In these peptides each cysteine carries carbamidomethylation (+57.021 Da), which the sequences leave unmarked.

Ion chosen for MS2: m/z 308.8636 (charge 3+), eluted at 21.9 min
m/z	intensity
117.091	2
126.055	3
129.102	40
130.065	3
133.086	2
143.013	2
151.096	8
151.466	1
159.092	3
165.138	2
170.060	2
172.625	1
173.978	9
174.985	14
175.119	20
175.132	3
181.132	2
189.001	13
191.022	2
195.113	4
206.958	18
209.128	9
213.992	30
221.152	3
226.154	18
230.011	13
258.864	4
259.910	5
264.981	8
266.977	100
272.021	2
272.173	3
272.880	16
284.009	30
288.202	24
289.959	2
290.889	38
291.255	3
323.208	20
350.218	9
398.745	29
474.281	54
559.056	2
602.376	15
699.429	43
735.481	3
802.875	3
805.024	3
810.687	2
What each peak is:
159.092,immonium W
175.119,y_1+
209.128,b_2-NH3+
226.154,b_2+
288.202,y_2+
323.208,b_3+
350.218,y_5++
398.745,y_6++
474.281,y_3+
602.376,y_4+
699.429,y_5+
Hits:
* KPPKWIR (99%)
PTMs: none; Bond coverage: 6 of 6; Neutral mass: 923.569 Da; Residues the ladder does not order: none

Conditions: Sampled organism(s): Homo sapiens. Proteins were proteolysed with trypsin. Frag. method: HCD.